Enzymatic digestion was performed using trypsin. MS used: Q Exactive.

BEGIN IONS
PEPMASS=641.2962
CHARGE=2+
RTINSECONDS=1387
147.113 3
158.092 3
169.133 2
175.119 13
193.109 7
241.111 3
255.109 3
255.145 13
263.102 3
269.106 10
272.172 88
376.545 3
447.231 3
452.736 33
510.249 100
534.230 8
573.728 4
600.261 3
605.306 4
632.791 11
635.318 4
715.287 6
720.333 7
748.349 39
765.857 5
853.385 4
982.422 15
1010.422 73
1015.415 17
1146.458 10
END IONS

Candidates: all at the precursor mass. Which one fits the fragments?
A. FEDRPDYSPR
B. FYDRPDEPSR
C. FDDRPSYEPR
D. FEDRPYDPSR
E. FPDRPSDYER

Answer: C

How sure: 99%
Annotated peaks: {"158.092": "y1-NH3", "175.119": "y1", "255.145": "y2-NH3", "263.102": "b2", "272.172": "y2", "452.736": "y7(2+)", "510.249": "y8(2+)", "534.230": "b4", "982.422": "a8", "1010.422": "b8"}
Likely also present: HMYHDMYMR, 2+, precursor 642.26. Ions: b2 269.106, y4 600.261, y5 715.287, y7 1015.415, y8 1146.458